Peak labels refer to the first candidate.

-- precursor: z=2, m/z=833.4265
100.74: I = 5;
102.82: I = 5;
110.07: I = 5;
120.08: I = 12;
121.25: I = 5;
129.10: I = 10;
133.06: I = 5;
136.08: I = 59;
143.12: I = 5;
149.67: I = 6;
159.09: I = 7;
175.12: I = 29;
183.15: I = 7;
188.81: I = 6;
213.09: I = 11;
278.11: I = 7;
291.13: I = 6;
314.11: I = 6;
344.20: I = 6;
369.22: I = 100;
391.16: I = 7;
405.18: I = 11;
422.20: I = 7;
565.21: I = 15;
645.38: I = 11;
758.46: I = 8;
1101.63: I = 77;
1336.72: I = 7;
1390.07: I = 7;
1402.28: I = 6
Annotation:
ion	m/z
y1+	175.12
y3+	369.22
y5+	645.38
y6+	758.46
y9+	1101.63
b2+	291.13
b3+	405.18
b4+	565.21
int(YN)	278.11
int(PVF)	344.20
Imm-F	120.08
Imm-Y	136.08
Call: [Formyl]-VYNC[Carbamidomethyl]PVFIYIPPR (0.85)
PTMs: formylation on the N-terminus and carbamidomethylation on C4 | Formula: C80H116N18O19S | Precursor mass error: -0.0 ppm | Share of listed intensity explained: 74% | Protein: Acetyl-CoA carboxylase, putative (Tb08.10K10.720, Q57YR7) | Residues: 1925-1937 | Organism: Trypanosoma brucei | Stretches of unproven order: V1-Y2, P5-F7, Y9-I10

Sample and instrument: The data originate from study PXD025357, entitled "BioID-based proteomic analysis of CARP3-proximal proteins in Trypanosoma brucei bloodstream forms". Taxon: Trypanosoma brucei. Sample conditions: material: cells; time: bloodstream form. The protein sample was treated with trypsin for digestion. Acquired on Q Exactive. Note that fragments of known charge are reported as if singly charged.